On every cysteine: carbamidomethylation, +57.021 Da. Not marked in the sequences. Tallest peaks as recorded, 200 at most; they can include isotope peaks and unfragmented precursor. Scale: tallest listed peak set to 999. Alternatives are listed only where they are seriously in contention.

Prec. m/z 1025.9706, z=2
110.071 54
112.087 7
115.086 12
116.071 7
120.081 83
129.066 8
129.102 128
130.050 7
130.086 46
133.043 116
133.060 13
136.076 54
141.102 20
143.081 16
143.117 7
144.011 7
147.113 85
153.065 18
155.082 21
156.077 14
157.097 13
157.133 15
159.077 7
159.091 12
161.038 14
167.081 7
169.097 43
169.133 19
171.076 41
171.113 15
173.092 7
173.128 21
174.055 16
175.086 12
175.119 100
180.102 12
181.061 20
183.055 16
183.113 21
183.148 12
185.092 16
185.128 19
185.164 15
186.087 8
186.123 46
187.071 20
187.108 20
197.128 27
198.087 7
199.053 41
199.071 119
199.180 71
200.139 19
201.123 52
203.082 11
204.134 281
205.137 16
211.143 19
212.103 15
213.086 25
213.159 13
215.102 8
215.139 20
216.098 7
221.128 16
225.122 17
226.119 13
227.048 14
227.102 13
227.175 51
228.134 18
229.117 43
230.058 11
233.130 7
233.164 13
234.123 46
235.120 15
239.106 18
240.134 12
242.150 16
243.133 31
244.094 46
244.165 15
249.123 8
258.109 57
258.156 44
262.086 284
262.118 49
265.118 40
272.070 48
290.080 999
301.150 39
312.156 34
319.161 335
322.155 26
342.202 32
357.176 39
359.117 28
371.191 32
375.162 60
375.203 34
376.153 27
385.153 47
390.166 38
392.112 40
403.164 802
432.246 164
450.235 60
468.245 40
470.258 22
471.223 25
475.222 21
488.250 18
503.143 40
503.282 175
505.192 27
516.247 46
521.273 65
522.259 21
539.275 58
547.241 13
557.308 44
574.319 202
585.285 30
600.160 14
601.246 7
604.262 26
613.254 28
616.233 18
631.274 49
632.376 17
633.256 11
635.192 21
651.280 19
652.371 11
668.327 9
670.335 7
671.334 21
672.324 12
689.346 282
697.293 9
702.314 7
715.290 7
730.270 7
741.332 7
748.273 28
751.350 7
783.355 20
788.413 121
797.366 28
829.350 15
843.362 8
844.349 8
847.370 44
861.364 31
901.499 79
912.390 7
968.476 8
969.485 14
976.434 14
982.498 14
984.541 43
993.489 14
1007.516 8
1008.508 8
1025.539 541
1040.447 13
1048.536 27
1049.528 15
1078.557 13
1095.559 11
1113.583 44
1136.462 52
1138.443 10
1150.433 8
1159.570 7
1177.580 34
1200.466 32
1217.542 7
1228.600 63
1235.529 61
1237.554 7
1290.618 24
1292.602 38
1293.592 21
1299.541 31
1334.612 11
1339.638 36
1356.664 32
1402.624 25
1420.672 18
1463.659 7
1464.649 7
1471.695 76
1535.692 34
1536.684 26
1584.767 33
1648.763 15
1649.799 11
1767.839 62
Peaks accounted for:
  115.086 AA-CO internal
  129.102 y1-H2O
  130.086 y1-NH3
  133.043 a1
  143.081 AA internal
  147.113 y1
  157.133 AI-CO internal
  159.077 DA-CO internal
  185.128 AI internal
  185.164 LV-CO internal
  186.123 y2-H2O
  187.071 DA internal
  187.108 y2-NH3
  199.180 LL-CO internal
  201.123 LD-CO internal
  204.134 y2
  205.137 y2+i
  213.159 LV internal
  215.102 VD internal
  215.139 EL-CO internal
  216.098 DQ-CO internal
  225.122 EL-H2O internal
  227.175 LL internal
  229.117 LD internal
  243.133 EL internal
  244.094 DQ internal
  258.109 DAA internal
  262.086 a2
  272.070 b2-H2O
  290.080 b2
  301.150 y3-H2O
  319.161 y3
  342.202 LLD internal
  357.176 LDQ internal
  359.117 DQD internal
  371.191 DAAI internal
  385.153 b3-H2O
  390.166 EM(+15.99)L internal
  392.112 DEM(+15.99) internal
  403.164 b3
  432.246 y4
  470.258 LLDQ internal
  475.222 M(+15.99)LVD internal
  488.250 a4
  503.282 y5
  505.192 DEM(+15.99)L internal
  516.247 b4
  574.319 y6
  631.274 b5
  671.334 y7-H2O
  672.324 y7-NH3
  689.346 y7
  788.413 y8
  901.499 y9
  984.541 y10-CH4SO
  1048.536 y10
  1113.583 y11-CH4SO
  1150.433 b9
  1159.570 y11-H2O
  1177.580 y11
  1228.600 y12-CH4SO
  1292.602 y12
  1356.664 y13-CH4SO
  1420.672 y13
  1471.695 y14-CH4SO
  1535.692 y14
  1536.684 y14+i
  1584.767 y15-CH4SO
  1648.763 y15
Peptide: CELLDQDEM(+15.99)LVDAAIDGK (confidence 99%)
Modifications: oxidation on M9
Calculated mass: 2049.9235 Da
Mass error: +1.5 ppm
Share of listed intensity explained: 62%
Species: Spodoptera frugiperda
Measured neutral mass: 2049.927 Da
Order not shown by the fragments: C1-E2

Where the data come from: Organisms in this study: Spodoptera frugiperda and Trichoplusia ni. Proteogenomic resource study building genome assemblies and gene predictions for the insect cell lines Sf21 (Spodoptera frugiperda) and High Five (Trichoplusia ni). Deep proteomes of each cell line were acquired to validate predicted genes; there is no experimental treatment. Proteolysis was carried out with trypsin. Fragment peaks have been charge-reduced to 1+ wherever their charge could be determined.